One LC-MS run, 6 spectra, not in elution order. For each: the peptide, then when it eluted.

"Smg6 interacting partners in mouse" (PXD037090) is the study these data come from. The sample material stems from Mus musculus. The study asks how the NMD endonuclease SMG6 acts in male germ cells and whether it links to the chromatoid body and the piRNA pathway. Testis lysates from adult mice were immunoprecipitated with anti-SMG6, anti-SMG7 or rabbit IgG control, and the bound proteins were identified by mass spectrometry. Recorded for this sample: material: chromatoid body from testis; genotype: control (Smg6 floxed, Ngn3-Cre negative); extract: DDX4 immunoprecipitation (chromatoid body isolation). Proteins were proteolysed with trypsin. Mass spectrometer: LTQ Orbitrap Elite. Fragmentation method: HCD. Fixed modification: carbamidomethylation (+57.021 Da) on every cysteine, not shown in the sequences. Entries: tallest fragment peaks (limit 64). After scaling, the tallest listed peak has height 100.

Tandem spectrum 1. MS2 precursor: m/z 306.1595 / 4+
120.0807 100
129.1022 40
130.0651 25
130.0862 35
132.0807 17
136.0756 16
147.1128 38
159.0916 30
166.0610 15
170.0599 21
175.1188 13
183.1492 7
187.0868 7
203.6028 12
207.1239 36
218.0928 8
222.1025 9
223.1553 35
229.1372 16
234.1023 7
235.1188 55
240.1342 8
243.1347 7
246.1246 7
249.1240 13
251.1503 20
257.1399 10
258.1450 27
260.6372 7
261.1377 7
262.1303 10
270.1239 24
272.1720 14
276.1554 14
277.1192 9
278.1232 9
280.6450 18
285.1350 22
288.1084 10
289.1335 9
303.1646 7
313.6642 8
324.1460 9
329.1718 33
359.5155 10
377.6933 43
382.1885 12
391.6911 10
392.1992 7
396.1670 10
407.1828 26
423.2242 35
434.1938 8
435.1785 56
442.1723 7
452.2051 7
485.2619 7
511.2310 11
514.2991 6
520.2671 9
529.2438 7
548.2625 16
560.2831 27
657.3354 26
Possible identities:
1) QWHIPHFEK	0.99
Peak annotations: 120.0807 (imm F), 129.1022 (y1-H2O+), 130.0862 (y1-NH3+), 147.1128 (y1+), 159.0916 (imm W), 203.6028 (y3-NH3++), 207.1239 (internal PH-CO), 218.0928 (b3-NH3++), 223.1553 (internal HI-CO), 235.1188 (internal PH), 249.1240 (internal FE-CO), 251.1503 (internal HI), 257.1399 (internal HF-CO), 258.1450 (y2-H2O+), 276.1554 (y2+), 277.1192 (internal FE), 280.6450 (y4++), 285.1350 (internal HF), 303.1646 (y7+++), 324.1460 (internal WH), 329.1718 (y5++), 382.1885 (internal PHF), 391.6911 (b6-NH3++), 423.2242 (y3+), 434.1938 (b3-H2O+), 435.1785 (b3-NH3+), 452.2051 (b3+), 485.2619 (internal HIPH), 511.2310 (internal PHFE), 548.2625 (b4-NH3+), 560.2831 (y4+), 657.3354 (y5+)
Recorded at 17.0 min

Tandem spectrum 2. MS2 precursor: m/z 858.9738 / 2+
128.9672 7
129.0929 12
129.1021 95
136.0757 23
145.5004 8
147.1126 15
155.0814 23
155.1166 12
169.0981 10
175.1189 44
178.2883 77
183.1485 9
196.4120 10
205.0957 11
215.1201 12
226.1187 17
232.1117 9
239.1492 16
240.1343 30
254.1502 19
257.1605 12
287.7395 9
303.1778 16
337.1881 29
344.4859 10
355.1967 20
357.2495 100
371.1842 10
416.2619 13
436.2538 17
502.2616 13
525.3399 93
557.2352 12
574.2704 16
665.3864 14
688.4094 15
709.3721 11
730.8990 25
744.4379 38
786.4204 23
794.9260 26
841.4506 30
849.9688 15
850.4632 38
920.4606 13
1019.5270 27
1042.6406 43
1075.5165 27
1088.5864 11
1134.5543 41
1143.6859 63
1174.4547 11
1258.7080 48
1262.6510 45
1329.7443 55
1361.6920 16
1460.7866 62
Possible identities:
1) KQMADTGKLNTLLQR	0.99
Peak annotations: 175.1189 (y1+), 239.1492 (b2-H2O+), 240.1343 (b2-NH3+), 257.1605 (b2+), 303.1778 (y2+), 416.2619 (y3+), 557.2352 (b5-NH3+), 574.2704 (b5+), 665.3864 (y12++), 730.8990 (y13++), 744.4379 (y6+), 786.4204 (y14-NH3++), 794.9260 (y14++), 849.9688 (precursor-H2O++), 850.4632 (precursor-NH3++), 1042.6406 (y9+), 1143.6859 (y10+), 1258.7080 (y11+), 1329.7443 (y12+), 1460.7866 (y13+)
Recorded at 15.1 min

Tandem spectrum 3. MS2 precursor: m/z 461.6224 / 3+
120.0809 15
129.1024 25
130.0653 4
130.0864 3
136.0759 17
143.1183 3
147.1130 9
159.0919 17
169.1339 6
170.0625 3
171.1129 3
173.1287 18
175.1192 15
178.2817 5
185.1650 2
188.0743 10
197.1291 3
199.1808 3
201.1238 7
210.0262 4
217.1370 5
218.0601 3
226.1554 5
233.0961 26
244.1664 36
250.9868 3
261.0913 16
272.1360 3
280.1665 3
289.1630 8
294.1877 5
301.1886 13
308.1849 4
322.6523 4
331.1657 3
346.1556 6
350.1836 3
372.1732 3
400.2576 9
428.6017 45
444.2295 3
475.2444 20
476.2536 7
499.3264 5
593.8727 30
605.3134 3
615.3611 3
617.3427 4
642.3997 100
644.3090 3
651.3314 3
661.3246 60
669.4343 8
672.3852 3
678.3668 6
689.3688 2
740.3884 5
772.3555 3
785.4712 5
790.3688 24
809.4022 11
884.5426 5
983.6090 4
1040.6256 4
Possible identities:
1) VPYRVVGLVVGPK	0.99
Peak annotations: 129.1024 (y1-H2O+), 130.0864 (y1-NH3+), 136.0759 (imm Y), 147.1130 (y1+), 169.1339 (a2+), 197.1291 (b2+), 226.1554 (y2-H2O+), 244.1664 (y2+), 301.1886 (y3+), 308.1849 (b5++), 400.2576 (y4+), 428.6017 (y12+++), 499.3264 (y5+), 593.8727 (y11++), 615.3611 (b5+), 642.3997 (y12++), 669.4343 (y7+), 672.3852 (internal PYRVVG), 884.5426 (b8+), 983.6090 (b9+)
Recorded at 19.1 min

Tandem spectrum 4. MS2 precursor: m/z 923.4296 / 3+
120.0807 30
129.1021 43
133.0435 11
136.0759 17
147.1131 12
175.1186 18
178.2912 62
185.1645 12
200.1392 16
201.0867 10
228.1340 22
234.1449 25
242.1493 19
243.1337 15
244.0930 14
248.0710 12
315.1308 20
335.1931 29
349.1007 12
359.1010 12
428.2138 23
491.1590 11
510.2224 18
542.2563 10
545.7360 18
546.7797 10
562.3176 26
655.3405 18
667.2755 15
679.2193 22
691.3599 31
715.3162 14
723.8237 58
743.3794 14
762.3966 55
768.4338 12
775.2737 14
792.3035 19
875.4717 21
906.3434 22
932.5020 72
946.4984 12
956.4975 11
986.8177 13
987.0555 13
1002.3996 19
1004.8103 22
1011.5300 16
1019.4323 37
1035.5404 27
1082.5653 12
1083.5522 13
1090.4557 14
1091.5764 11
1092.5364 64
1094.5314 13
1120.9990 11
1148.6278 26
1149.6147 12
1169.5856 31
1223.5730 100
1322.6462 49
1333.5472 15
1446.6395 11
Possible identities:
1) CSENGMINIAENLVMCGLAENLTSK	0.99
Peak annotations: 129.1021 (y1-H2O+), 133.0435 (a1+), 147.1131 (y1+), 200.1392 (internal IN-CO), 201.0867 (internal AE), 228.1340 (internal IN), 234.1449 (y2+), 242.1493 (internal GLA), 244.0930 (internal EN), 248.0710 (b2+), 315.1308 (internal AEN), 335.1931 (y3+), 349.1007 (internal MCG), 359.1010 (b3-H2O+), 428.2138 (internal NIAE), 491.1590 (b4+), 546.7797 (y10++), 562.3176 (y5+), 679.2193 (b6+), 691.3599 (y6+), 762.3966 (y7+), 775.2737 (b7-NH3+), 792.3035 (b7+), 875.4717 (y8+), 906.3434 (b8+), 932.5020 (y9+), 1002.3996 (b9-NH3+), 1019.4323 (b9+), 1090.4557 (b10+), 1092.5364 (y10+), 1223.5730 (y11+), 1322.6462 (y12+), 1333.5472 (b12+), 1446.6395 (b13+)
Recorded at 37.5 min

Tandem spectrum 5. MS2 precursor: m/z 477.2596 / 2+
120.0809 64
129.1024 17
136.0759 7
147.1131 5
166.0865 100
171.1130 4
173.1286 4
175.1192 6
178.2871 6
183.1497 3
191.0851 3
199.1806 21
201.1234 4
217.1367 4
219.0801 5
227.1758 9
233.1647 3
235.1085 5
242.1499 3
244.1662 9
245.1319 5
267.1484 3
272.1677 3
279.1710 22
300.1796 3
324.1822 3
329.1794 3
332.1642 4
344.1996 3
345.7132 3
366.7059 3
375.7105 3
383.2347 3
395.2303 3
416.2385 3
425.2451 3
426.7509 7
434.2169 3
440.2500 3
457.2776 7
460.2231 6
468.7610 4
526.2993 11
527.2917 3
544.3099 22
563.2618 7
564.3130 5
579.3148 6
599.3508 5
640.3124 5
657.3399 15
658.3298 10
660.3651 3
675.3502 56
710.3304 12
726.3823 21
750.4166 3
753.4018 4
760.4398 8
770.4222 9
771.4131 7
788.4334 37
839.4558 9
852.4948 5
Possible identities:
1) KSLQSMLF	0.99
Peak annotations: 120.0809 (imm F), 166.0865 (y1+), 173.1286 (internal SL-CO), 191.0851 (internal SM-CO), 201.1234 (internal SL), 217.1367 (internal ML-CO), 219.0801 (internal SM), 242.1499 (internal LQ), 245.1319 (internal ML), 279.1710 (y2+), 332.1642 (internal SML), 440.2500 (b4-NH3+), 457.2776 (b4+), 460.2231 (internal LQSM), 526.2993 (b5-H2O+), 544.3099 (b5+), 657.3399 (b6-H2O+), 658.3298 (b6-NH3+), 675.3502 (b6+), 760.4398 (a7+), 770.4222 (b7-H2O+), 771.4131 (b7-NH3+), 788.4334 (b7+)
Recorded at 23.5 min

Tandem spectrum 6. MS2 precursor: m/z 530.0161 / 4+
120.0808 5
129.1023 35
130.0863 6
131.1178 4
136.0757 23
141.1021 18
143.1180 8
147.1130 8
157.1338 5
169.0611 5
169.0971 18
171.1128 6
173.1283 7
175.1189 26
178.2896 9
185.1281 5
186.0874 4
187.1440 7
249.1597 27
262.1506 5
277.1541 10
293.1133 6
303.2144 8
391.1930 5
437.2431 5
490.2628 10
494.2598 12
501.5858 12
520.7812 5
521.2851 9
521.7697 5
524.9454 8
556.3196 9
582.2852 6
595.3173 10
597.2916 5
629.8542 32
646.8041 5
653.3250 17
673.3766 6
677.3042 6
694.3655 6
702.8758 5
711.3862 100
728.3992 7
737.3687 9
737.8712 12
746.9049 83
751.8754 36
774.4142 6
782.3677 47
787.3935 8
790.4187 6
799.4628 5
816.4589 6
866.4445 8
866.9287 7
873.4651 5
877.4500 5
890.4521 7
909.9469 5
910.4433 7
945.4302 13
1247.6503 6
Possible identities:
1) LGQSGTAPLEHCTAVYEKR	0.99
Peak annotations: 136.0757 (imm Y), 143.1180 (a2+), 171.1128 (b2+), 175.1189 (y1+), 303.2144 (y2+), 501.5858 (y12+++), 582.2852 (y9++), 595.3173 (y4+), 646.8041 (y10++), 751.8754 (y12++), 787.3935 (y13++), 909.9469 (y16++), 910.4433 (y16++ M+1)
Recorded at 12.3 min